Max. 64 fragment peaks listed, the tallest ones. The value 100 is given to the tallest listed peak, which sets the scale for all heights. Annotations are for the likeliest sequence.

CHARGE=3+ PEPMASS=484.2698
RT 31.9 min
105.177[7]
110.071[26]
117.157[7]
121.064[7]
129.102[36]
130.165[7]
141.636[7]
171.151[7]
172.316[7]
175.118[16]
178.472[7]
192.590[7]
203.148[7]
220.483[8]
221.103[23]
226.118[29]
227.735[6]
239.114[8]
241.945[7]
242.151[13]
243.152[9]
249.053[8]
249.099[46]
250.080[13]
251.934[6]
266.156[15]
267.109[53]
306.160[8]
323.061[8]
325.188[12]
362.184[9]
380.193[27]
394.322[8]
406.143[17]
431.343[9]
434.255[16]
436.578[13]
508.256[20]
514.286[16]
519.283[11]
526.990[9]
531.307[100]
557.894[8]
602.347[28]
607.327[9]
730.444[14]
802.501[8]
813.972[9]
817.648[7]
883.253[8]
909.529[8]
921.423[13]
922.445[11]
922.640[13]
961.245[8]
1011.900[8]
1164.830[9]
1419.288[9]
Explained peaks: {"imm H": 110.071, "y1+": 175.118, "a2+": 239.114, "internal IQ": 242.151, "b2-H2O+": 249.099, "y4++": 266.156, "b2+": 267.109, "y2+": 306.160, "b3-H2O+": 362.184, "b3+": 380.193, "y3+": 434.255, "b4+": 508.256, "y4-NH3+": 514.286, "y4+": 531.307, "y5+": 602.347, "b5+": 607.327, "y6+": 730.444}
Best candidate: EHIQVNKAPKMR
Assignment confidence: confident
Modifications: none
Elemental formula: C62H107N21O17S
Calculated mass: 1449.7875 Da
Precursor mass error: +0.1 ppm
Intensity explained: 50%
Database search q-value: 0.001
From protein: Large ribosomal subunit protein uL22 (RPL17, P18621)
Organism: Homo sapiens
Observed mass: 1449.788 Da

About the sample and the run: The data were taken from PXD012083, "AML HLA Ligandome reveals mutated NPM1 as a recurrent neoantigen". Source species: Homo sapiens. Recorded for this sample: material: peripheral blood mononuclear cells; clinical group: acute myeloid leukemia; extract: HLA-bound peptides (immunoprecipitation). Undigested sample; no protease applied. Fragmentation by HCD.